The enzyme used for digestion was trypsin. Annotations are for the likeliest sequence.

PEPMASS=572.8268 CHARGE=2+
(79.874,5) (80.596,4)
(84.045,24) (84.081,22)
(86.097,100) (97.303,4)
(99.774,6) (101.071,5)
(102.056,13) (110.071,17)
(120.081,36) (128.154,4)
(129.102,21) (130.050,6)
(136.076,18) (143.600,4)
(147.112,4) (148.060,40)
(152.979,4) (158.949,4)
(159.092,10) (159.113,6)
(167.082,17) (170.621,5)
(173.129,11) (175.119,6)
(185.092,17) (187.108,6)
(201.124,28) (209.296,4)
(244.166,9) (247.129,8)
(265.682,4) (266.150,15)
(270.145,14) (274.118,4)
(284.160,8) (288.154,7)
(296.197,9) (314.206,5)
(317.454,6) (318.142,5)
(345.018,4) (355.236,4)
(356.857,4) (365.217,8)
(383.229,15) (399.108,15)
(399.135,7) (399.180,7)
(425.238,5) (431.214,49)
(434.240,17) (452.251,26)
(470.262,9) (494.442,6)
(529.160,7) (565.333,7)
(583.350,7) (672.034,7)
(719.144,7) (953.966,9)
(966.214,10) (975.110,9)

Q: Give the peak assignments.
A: 84.045 [immonium E-H2O] | 86.097 [immonium L/I] | 102.056 [immonium E] | 130.050 [y(1)-H2O] | 148.060 [y(1)] | 173.129 [a(2)] | 201.124 [b(2)] | 247.129 [y(2)] | 266.150 [int. PSV-H2O] | 270.145 [b(3)-H2O] | 284.160 [int. PSV] | 288.154 [b(3)] | 296.197 [int. SLL-H2O] | 314.206 [int. SLL] | 383.229 [b(4)-H2O] | 431.214 [y(4)] | 583.350 [b(6)-H2O]

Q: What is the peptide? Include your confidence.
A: {"LSSLLSIPSVE": "confident"}

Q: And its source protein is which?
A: Putative homer (A0A3Q0KDV8), residues 375 to 385.

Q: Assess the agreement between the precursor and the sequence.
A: Theoretical m/z 572.8266; mass error +0.3 ppm.